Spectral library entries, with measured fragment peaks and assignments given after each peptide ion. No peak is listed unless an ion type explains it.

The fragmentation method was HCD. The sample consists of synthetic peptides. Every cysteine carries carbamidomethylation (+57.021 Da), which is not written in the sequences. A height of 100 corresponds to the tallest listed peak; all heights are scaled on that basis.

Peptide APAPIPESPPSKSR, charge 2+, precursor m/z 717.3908
141.102: 5 (a2+); 169.097: 14 (b2+); 175.118: 2 (y1+); 183.149: 7 (PI-CO internal); 211.144: 7 (PI internal)
222.123: 2 (b3-H2O+); 227.102: 2 (PE internal); 240.134: 13 (b3+); 262.150: 1 (y2+); 266.150: 1 (PAP internal)
282.181: 6 (API internal); 314.135: 1 (PES internal); 337.187: 7 (b4+); 379.233: 5 (PAPI internal); 422.276: 18 (a5+)
450.271: 40 (b5+); 483.753: 2 (y9-H2O++); 492.759: 57 (y9++); 549.301: 2 (y10++); 574.332: 1 (y5+)
597.828: 77 (y11++); 633.346: 26 (y12++); 671.383: 10 (y6+); 676.363: 4 (b7+); 681.873: 16 (y13++)
708.389: 11 (p-H2O++); 758.415: 10 (y7+); 763.399: 4 (b8+); 887.460: 2 (y8+); 984.511: 100 (y9+)
1097.594: 4 (y10+); 1194.649: 17 (y11+); 1265.686: 10 (y12+)
ID confidence: 99%